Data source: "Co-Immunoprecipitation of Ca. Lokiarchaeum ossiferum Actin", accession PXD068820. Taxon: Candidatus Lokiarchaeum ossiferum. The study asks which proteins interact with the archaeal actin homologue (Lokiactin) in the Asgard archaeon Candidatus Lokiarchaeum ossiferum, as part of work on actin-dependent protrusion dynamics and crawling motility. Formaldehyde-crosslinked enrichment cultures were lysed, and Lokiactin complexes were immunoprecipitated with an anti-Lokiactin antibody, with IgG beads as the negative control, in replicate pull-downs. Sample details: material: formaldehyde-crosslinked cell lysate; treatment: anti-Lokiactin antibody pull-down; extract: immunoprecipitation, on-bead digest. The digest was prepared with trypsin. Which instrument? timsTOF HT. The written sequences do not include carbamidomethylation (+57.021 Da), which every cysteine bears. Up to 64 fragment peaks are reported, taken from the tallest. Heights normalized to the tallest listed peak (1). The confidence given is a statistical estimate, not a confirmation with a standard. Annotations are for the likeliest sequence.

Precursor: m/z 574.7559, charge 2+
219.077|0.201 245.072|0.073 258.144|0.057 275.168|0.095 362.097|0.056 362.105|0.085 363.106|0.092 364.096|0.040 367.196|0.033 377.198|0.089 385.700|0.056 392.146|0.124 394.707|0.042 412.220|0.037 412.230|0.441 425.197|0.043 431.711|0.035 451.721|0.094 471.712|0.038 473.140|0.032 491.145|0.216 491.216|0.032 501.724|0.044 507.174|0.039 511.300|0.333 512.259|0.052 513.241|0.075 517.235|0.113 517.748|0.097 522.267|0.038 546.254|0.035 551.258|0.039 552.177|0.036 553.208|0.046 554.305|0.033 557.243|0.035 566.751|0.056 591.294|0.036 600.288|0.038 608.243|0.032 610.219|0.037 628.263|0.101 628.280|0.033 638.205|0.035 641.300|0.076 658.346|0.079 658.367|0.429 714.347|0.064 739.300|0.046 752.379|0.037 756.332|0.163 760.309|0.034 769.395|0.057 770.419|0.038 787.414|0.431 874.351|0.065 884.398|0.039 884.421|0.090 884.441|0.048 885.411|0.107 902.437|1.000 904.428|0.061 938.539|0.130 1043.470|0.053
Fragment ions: 275.168 -> y2 +QK | 412.230 -> y3 +H | 511.300 -> y4 +V | 658.367 -> y5 +F | 787.414 -> y6 +E | 902.437 -> y7 +D | 451.721 -> y7²⁺ | 517.235 -> y8²⁺ +M | 362.105 -> b3 +DMD | 491.145 -> b4 +E | 638.205 -> b5 +F | 874.351 -> b7 +VH | 258.144 -> y2-NH3 | 769.395 -> y6-H2O | 385.700 -> y6-NH3²⁺ | 884.421 -> y7-H2O | 885.411 -> y7-NH3 | 473.140 -> b4-H2O | 219.077 -> a2 | 610.219 -> a5 | 392.146 -> int. DEF | 491.216 -> int. DEFV | 512.259 -> int. FVHQ
Leading candidate: DMDEFVHQK, confident
Theoretical neutral mass: 1147.4968 Da
Share of listed intensity explained: 65%
Cleavages seen: 7 of 8
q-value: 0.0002
Observed mass: 1147.497 Da
Order taken from the database: Q8-K9